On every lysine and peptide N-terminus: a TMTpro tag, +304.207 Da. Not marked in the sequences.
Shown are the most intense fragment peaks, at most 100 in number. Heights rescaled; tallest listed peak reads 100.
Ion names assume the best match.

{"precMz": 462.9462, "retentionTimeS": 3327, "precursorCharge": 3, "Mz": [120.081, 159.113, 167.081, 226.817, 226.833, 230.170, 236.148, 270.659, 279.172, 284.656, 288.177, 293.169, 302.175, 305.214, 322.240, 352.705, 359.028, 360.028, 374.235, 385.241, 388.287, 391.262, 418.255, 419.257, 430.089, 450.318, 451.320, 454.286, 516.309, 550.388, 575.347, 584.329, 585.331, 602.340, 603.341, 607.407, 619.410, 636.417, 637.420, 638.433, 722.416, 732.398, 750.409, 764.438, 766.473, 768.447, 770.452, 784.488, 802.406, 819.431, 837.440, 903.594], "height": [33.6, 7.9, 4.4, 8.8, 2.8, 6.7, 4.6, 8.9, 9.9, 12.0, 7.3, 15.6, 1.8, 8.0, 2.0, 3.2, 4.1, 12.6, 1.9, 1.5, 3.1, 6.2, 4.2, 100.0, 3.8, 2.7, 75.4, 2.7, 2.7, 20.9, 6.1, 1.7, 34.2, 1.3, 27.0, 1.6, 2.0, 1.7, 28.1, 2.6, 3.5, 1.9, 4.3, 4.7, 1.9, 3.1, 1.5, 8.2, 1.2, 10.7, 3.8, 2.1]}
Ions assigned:
451.32,y1+
550.39,y2+
637.42,y3+
784.49,y4+
419.26,b1+
516.31,b2+
603.34,b3+
750.41,b4+
837.44,b5+
619.41,y3-H2O+
766.47,y4-H2O+
585.33,b3-H2O+
732.40,b4-H2O+
819.43,b5-H2O+
391.26,a1+
575.35,a3+
722.42,a4+
120.08,imm F
305.21,tag ion
Peptide call: NPSFSVK 99%
Modified residues: only the fixed ones; Theoretical neutral mass: 1385.8164 Da; Precursor mass error: +0.3 ppm; Intensity explained: 71%; Cleavages seen: 6 of 6; Residues the ladder does not order: none

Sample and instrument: Digestion protease: trypsin. Run on Orbitrap Fusion Lumos.